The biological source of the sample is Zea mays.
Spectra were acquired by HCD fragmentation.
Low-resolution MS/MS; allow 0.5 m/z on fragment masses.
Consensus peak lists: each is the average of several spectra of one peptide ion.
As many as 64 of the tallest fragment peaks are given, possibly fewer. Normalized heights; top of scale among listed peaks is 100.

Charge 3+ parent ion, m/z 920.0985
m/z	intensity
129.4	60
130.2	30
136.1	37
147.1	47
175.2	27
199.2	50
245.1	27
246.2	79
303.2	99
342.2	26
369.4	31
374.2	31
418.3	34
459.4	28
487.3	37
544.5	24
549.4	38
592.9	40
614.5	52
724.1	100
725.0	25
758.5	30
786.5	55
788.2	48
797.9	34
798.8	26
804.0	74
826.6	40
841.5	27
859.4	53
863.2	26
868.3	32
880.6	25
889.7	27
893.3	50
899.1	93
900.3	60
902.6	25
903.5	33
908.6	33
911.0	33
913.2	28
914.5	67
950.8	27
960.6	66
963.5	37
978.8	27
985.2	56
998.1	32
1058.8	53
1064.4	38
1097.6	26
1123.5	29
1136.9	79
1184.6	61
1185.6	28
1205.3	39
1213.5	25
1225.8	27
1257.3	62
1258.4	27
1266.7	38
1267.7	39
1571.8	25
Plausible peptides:
1. MAM(ox)HGVDTPIDYLNSHGTSTPVGDVK, 55%
2. M(ox)AMHGVDTPIDYLNSHGTSTPVGDVK, 40%
These differ only in where the modification sits.
Matched peaks, taking the likeliest candidate: {"Y immonium": 136.1, "y1+": 147.1, "a2+": 175.2, "y2+": 246.2, "y4+": 418.3, "b4+": 487.3, "y11++": 549.4, "b11++ or y12++": 592.9, "y6+": 614.5, "b7+ or y22+++": 758.5, "y15++ or b14++": 788.2, "y23+++": 804.0, "b8+": 859.4, "y9+": 903.5, "prec-H2O+++": 914.5, "y18++": 950.8, "y10+": 960.6, "b18++": 978.8, "y20++": 1058.8, "y11+": 1097.6, "y22++": 1136.9, "y12+ or b11+": 1184.6, "y23++": 1205.3, "b24++": 1257.3}